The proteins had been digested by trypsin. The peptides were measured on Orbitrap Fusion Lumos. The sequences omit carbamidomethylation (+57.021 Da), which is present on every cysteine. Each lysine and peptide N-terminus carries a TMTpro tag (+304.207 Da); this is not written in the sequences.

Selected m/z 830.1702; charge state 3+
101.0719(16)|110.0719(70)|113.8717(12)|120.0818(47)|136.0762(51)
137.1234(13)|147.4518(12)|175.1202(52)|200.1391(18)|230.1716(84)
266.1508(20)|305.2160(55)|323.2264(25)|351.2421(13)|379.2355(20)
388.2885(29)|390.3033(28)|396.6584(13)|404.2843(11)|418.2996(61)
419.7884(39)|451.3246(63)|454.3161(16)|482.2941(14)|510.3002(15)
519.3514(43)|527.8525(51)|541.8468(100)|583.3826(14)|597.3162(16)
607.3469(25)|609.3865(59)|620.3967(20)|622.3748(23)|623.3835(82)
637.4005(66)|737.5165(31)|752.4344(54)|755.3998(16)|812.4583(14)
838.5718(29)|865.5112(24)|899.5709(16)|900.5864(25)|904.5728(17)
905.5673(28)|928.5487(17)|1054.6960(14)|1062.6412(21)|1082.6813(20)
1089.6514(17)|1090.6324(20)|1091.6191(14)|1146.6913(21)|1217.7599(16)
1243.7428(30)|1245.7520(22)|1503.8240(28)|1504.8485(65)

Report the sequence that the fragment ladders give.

The neutral mass of the precursor (m/z 830.1702, 3+) is 2487.489 Da.

y ladder, read from the C-terminal end, beginning with water plus a proton (19.018):
y1 451.3246: +432.3068 = K(+304.21)
y2 637.4005: +186.0759 = W
y3 752.4344: +115.0339 = D
y4 865.5112: +113.0768 = L/I
y 1146.6913: +281.1801 = a gap of unknown composition
y 1243.7428: +97.0515 = P
Remainder from the last y ion to MH+: 1244.75 = a gap of unknown composition

We read the b series from the N-terminus, starting from a proton (1.007):
b1 737.5165: +736.5092 = K(+304.21) with the terminal +304.21
b2 838.5718: +101.0553 = T
b4 1082.6813: +244.1095 = a gap that could be F + P, or L/I + M
b5 1245.7520: +163.0707 = Y

Together the steps give KT[244.1095]YP[281.1801]LDWK, with each open stretch written as its mass. L = Leu or Ile.

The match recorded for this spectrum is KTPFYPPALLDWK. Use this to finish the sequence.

244.1095: PF, 244.121 by calculation
281.1801: PAL, 281.174 by calculation
Whole peptide: calculated 2487.471 Da, measured 2487.489.

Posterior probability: 0.99
Assigned peaks: 451.3246 -> y1 +K, 637.4005 -> y2 +W, 752.4344 -> y3 +D, 865.5112 -> y4 +L, 1146.6913 -> y7 +PAL, 1243.7428 -> y8 +P, 622.3748 -> y8++, 737.5165 -> b1 +K, 838.5718 -> b2 +T, 419.7884 -> b2++, 1082.6813 -> b4 +PF, 541.8468 -> b4++, 1245.7520 -> b5 +Y, 623.3835 -> b5++, 1054.6960 -> a4, 1217.7599 -> a5, 266.1508 -> int. PPA, 379.2355 -> int. PPAL, 607.3469 -> int. PPALLD, 120.0818 -> immonium F, 136.0762 -> immonium Y, 305.2160 -> cleaved tag